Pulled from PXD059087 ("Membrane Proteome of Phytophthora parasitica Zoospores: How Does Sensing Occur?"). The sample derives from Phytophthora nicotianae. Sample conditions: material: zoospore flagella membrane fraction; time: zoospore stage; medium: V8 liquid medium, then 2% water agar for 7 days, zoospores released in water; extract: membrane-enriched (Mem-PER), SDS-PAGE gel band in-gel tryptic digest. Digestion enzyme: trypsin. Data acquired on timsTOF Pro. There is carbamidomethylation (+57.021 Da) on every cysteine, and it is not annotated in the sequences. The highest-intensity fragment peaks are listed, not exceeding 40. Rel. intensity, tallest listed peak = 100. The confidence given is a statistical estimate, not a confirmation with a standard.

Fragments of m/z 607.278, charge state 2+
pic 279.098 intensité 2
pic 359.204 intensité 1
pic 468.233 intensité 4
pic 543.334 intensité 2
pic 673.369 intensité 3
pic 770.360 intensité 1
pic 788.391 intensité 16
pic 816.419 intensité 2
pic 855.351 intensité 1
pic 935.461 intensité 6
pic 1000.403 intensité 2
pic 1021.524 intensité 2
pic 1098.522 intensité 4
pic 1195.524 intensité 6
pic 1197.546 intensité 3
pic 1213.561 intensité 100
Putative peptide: DYFN(deam)GKEPSR (0.98)
PTMs: deamidation on N4; Backbone bonds with an ion: 5 of 9; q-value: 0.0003; Observed mass: 1212.541 Da
Fragment annotation:
mz,ion
359.204,y3
673.369,y6
788.391,y7
935.461,y8
468.233,y8++
1098.522,y9
279.098,b2
855.351,b7